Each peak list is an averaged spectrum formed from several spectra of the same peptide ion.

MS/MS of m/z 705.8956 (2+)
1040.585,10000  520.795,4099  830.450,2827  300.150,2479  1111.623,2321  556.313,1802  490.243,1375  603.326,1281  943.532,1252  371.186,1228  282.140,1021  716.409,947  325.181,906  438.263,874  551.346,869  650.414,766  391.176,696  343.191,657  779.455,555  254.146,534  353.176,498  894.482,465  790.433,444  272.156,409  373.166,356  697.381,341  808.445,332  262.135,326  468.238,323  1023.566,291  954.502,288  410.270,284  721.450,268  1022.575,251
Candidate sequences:
- EGLAPINLIVEDK - 0.99
Theoretical neutral mass: 1409.7766 Da; Share of listed intensity explained: 93%; Stretches of unproven order: E1-L3, D12-K13
Peak identities:
1040.585,10000 [y9]  520.795,4099 [y9²⁺]  830.450,2827 [y7]  300.150,2479 [b3]  1111.623,2321 [y10]  556.313,1802 [y10²⁺]  490.243,1375 [y4]  603.326,1281 [y5]  943.532,1252 [y8]  371.186,1228 [b4]  282.140,1021 [b3-H2O]  716.409,947 [y6]  325.181,906 [internal-PIN]  438.263,874 [internal-PINL]  551.346,869 [internal-PINLI]  650.414,766 [internal-PINLIV]  391.176,696 [y3]  343.191,657 [a4]  779.455,555 [unknown]  254.146,534 [unknown]  353.176,498 [b4-H2O]  894.482,465 [unknown]  790.433,444 [b8-H2O]  272.156,409 [a3]  373.166,356 [y3-H2O]  697.381,341 [unknown]  808.445,332 [b8]  262.135,326 [y2]  468.238,323 [b5]  1023.566,291 [y9-NH3]  954.502,288 [unknown]  410.270,284 [unknown]  721.450,268 [unknown]  1022.575,251 [y9-H2O]

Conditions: The sample was obtained from Zea mays. Which fragmentation method? CID.